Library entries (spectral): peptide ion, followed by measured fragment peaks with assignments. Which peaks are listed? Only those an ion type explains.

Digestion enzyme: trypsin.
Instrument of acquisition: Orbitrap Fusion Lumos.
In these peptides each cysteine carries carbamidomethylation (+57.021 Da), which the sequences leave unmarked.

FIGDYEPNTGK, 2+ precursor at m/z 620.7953
101.107 -- 2 (imm K)
120.081 -- 58 (imm F)
129.102 -- 20 (y1-H2O)
130.086 -- 4 (y1-NH3)
136.075 -- 8 (imm Y)
147.112 -- 8 (y1)
204.136 -- 4 (y2)
212.103 -- 2 (int(PN))
233.164 -- 94 (a2)
261.158 -- 13 (b2)
286.139 -- 2 (int(IGD))
293.115 -- 4 (int(YE))
295.139 -- 2 (int(PNT-H2O))
305.180 -- 9 (y3)
313.150 -- 5 (int(PNT))
336.120 -- 3 (int(GDY))
419.225 -- 3 (y4)
498.267 -- 4 (y5-H2O)
499.252 -- 10 (y5-NH3)
516.277 -- 81 (y5)
627.307 -- 6 (y6-H2O)
645.319 -- 6 (y6)
808.384 -- 18 (y7)
923.412 -- 5 (y8)
962.409 -- 3 (y9-H2O)
980.431 -- 100 (y9)
1093.517 -- 3 (y10)
Reliability: confident

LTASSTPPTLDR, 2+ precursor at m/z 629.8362
145.096 -- 2 (int(TA-CO))
159.075 -- 2 (int(AS))
173.091 -- 3 (int(TA))
175.119 -- 13 (y1)
187.144 -- 16 (a2)
197.128 -- 22 (b2-H2O)
215.139 -- 12 (b2)
242.112 -- 2 (int(TAS-H2O))
260.122 -- 3 (int(TAS))
268.165 -- 14 (b3-H2O)
355.197 -- 2 (b4-H2O)
373.206 -- 3 (b4)
524.268 -- 3 (int(PPTLD))
543.273 -- 2 (b6-H2O)
601.329 -- 10 (y5)
681.353 -- 8 (y6-NH3)
698.382 -- 100 (y6)
781.419 -- 4 (y7-H2O)
799.431 -- 16 (y7)
886.461 -- 24 (y8)
973.491 -- 33 (y9)
1044.530 -- 41 (y10)
1145.578 -- 5 (y11)
Reliability: confident

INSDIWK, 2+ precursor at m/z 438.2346
129.102 -- 15 (y1-H2O)
130.086 -- 12 (y1-NH3)
147.113 -- 21 (y1)
159.091 -- 43 (imm W)
200.139 -- 6 (a2)
202.081 -- 32 (int(NS))
211.107 -- 10 (b2-NH3)
228.134 -- 11 (b2)
299.099 -- 5 (int(NSD-H2O))
300.171 -- 9 (int(IW))
316.161 -- 14 (y2-NH3)
317.109 -- 39 (int(NSD))
333.191 -- 100 (y2)
402.199 -- 11 (a4)
413.166 -- 10 (b4-NH3)
430.193 -- 24 (b4)
446.274 -- 19 (y3)
502.227 -- 6 (int(SDIW))
561.305 -- 10 (y4)
648.334 -- 49 (y5)
744.370 -- 8 (y6-H2O)
745.352 -- 49 (y6-NH3)
762.376 -- 87 (y6)
Reliability: confident

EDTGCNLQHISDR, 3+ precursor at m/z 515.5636
101.071 -- 5 (imm Q)
102.055 -- 14 (a1)
110.071 -- 17 (imm H)
133.042 -- 19 (imm C(cam))
158.093 -- 6 (y1-NH3)
159.077 -- 9 (int(TG))
175.118 -- 40 (y1)
200.138 -- 9 (int(NL-CO))
217.081 -- 15 (a2)
218.059 -- 13 (int(GC))
227.065 -- 32 (b2-H2O)
228.133 -- 11 (int(NL))
245.076 -- 10 (b2)
275.081 -- 14 (int(CN))
314.163 -- 19 (y5^2)
328.113 -- 11 (b3-H2O)
332.102 -- 10 (int(GCN))
377.176 -- 54 (y3)
385.136 -- 7 (b4-H2O)
434.734 -- 14 (y7^2)
445.187 -- 8 (int(GCNL))
490.261 -- 47 (y4)
562.765 -- 10 (y9-H2O^2)
591.771 -- 7 (y10-NH3^2)
627.319 -- 100 (y5)
737.366 -- 35 (y6-H2O)
755.378 -- 56 (y6)
868.454 -- 15 (y7)
965.482 -- 18 (y8-NH3)
982.505 -- 45 (y8)
1125.506 -- 23 (y9-NH3)
1142.531 -- 60 (y9)
1199.554 -- 98 (y10)
1300.604 -- 37 (y11)
Reliability: confident

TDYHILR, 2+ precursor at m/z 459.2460
110.071 -- 20 (imm H)
136.075 -- 30 (imm Y)
158.093 -- 2 (y1-NH3)
175.119 -- 19 (y1)
189.086 -- 11 (a2)
217.082 -- 14 (b2)
223.154 -- 4 (int(HI-CO))
251.149 -- 5 (int(HI))
273.134 -- 5 (int(YH-CO))
288.202 -- 17 (y2)
301.129 -- 14 (int(YH))
342.698 -- 2 (y5-NH3^2)
401.287 -- 46 (y3)
408.721 -- 9 (y6^2)
414.214 -- 4 (int(YHI))
416.158 -- 4 (int(DYH))
489.209 -- 4 (a4)
517.204 -- 6 (b4)
521.320 -- 2 (y4-NH3)
538.345 -- 100 (y4)
701.408 -- 63 (y5)
816.432 -- 15 (y6)
917.485 -- 15 (prec)
Reliability: confident